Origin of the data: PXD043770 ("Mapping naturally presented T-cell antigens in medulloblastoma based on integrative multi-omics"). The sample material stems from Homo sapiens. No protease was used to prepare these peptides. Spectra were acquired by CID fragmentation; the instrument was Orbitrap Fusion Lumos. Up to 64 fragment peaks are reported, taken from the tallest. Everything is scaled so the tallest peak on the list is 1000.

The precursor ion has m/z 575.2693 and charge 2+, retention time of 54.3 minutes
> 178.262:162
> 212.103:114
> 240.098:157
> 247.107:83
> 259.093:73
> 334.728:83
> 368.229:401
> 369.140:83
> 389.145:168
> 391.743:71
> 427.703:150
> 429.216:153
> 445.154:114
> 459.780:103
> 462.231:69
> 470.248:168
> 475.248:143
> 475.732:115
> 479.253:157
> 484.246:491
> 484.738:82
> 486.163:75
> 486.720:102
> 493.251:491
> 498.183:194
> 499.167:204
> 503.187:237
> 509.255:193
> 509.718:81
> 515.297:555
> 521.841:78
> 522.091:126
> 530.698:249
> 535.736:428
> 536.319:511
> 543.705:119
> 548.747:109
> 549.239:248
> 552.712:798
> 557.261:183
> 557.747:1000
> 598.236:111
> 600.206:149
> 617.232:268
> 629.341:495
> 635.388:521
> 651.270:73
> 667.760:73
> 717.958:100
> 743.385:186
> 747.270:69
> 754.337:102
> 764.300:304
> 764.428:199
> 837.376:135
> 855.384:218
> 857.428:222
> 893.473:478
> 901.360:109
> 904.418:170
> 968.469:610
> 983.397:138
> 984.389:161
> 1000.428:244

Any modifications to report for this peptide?
No, there is none to report.

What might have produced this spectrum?
- EYNNNFHVL	near certain, 99%

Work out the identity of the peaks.
515.297 y4+; 629.341 y5+; 368.229 y3+; 764.300 b6-H2O+; 617.232 b5-H2O+; 1000.428 b8-H2O+; 503.187 b4-H2O+; 857.428 y7+; 743.385 y6+; 389.145 b3-H2O+; 429.216 y7++; 901.360 b7-H2O+; 509.718 b8++
Probable second peptide in the scan: QEEEVRTLF, 2+, precursor 575.79. Ions: 536.319 y4+; 635.388 y5+; 764.428 y6+; 893.473 y7+